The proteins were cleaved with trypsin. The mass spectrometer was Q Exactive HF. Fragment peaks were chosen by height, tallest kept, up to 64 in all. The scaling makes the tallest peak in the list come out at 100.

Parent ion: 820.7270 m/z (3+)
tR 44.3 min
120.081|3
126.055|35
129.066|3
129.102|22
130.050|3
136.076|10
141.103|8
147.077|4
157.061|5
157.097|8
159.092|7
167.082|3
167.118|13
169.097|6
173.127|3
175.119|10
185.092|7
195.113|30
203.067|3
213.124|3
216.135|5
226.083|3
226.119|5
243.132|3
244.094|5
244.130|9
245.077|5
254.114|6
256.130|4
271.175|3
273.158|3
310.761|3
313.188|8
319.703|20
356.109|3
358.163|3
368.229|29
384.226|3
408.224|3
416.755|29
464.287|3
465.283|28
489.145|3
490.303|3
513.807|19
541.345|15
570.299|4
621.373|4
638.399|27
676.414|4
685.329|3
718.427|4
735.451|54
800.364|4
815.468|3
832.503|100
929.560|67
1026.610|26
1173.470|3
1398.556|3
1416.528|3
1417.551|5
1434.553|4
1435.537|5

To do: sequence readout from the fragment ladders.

The precursor has m/z 820.7270 and charge 3+, which gives a neutral mass of 2459.159 Da.

y series, read from the C-terminus, beginning at water plus a proton (19.018):
y1 175.119: +156.101 = R
y? 541.345: +366.226 = a gap, left open
y? 638.399: +97.054 = P
y? 735.451: +97.052 = P
y? 832.503: +97.052 = P
y? 929.560: +97.057 = P
y? 1026.610: +97.050 = P
From the last y ion up to MH+: 1433.56 = a gap, left open

Take a proton (1.007) as the start and read the b series from the N-terminus:
b2 169.097: +168.090 = perhaps A + P (order unknown)
b3 256.130: +87.033 = S
b4 384.226: +128.096 = K
b5 570.299: +186.073 = W
b6 685.329: +115.030 = D
b7 800.364: +115.035 = D
b? 1173.470: +373.106 = a gap, left open
b? 1434.553: +261.083 = perhaps M(+15.99) + N (order unknown)

Result: <gap 168.090>SKWDD<gap 373.106><gap 261.083>PPPPP<gap 366.226>R, incomplete where a mass is shown.

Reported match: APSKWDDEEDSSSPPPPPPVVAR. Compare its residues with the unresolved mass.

- AP: calculated 168.090, observed 168.090
- EED: calculated 373.112, observed 373.106
- SSS: calculated 261.096, observed 261.083
- PVVA: calculated 366.227, observed 366.226
Total: 2459.160 Da calculated, 2459.159 Da from the precursor.

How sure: high, 99%
Annotated peaks: 141.103 [a(2)] | 157.097 [int(PS-CO)] | 159.092 [imm(W)] | 167.082 [int(PS-H2O)] | 167.118 [int(PP-CO)] | 169.097 [b(2)] | 175.119 [y(1)] | 185.092 [int(PS)] | 195.113 [int(PP)] | 203.067 [int(DS)] | 216.135 [int(SK)] | 245.077 [int(DE)] | 256.130 [b(3)] | 271.175 [y(5)++] | 313.188 [int(PSK)] | 319.703 [y(6)++] | 368.229 [y(7)++] | 384.226 [b(4)] | 416.755 [y(8)++] | 464.287 [int(PPVVA)] | 465.283 [y(9)++] | 489.145 [int(DDEE)] | 490.303 [int(PPPVV)] | 513.807 [y(10)++] | 541.345 [y(5)] | 570.299 [b(5)] | 621.373 [y(6)-NH3] | 638.399 [y(6)] | 685.329 [b(6)] | 718.427 [y(7)-NH3] | 735.451 [y(7)] | 800.364 [b(7)] | 815.468 [y(8)-NH3] | 832.503 [y(8)] | 929.560 [y(9)] | 1026.610 [y(10)] | 1173.470 [b(10)] | 1417.551 [b(13)-NH3] | 1434.553 [b(13)]